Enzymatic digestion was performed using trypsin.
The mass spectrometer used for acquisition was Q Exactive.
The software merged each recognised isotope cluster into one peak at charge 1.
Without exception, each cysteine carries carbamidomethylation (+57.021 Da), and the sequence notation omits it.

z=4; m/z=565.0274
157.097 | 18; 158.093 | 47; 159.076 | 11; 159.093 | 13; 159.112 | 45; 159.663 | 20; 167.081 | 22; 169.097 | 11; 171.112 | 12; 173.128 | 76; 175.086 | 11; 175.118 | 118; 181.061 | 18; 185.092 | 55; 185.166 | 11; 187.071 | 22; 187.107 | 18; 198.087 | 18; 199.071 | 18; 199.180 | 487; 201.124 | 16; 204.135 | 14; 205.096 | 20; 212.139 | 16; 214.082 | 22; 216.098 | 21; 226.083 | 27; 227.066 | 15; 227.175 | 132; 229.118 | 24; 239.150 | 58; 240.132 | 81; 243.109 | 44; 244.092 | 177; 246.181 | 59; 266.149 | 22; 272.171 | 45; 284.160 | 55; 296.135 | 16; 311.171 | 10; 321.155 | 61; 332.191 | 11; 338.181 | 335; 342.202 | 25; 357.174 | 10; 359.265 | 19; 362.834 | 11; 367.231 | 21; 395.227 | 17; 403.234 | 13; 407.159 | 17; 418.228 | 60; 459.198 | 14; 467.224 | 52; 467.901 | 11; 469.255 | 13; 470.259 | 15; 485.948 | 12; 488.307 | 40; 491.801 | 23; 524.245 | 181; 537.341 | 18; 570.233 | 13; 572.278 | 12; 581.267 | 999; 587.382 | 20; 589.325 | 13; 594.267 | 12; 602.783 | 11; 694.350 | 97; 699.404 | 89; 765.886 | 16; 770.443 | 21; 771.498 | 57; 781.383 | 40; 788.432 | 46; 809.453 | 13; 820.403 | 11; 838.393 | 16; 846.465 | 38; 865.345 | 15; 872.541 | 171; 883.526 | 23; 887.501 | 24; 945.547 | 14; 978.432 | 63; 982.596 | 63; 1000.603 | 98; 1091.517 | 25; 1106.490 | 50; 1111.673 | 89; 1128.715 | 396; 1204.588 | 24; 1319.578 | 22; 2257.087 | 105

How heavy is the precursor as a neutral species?
2256.080 Da; that is (m/z − 1.00728) times 4.

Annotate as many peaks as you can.
y1-NH3 158.093
internal GT 159.076
internal LG 171.112
internal SL-CO 173.128
y1 175.118
internal GE 187.071
internal QS-H2O 198.087
a2 199.180
internal SL 201.124
internal QS 216.098
b2 227.175
internal ID 229.118
internal DQ 244.092
internal GTH 296.135
y2-NH3 321.155
y2 338.181
b3 342.202
internal IDQ 357.174
internal DQY 407.159
internal YGTH 459.198
y3 467.224
b4 470.259
y4 524.245
y5 581.267
y6 694.350
y7 781.383
b9 1091.517
b10 1204.588
prec 2257.087

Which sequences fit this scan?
{"LIDQYGTHYLQSGSLGGEYR": "confident"}

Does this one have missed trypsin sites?
Count: 0.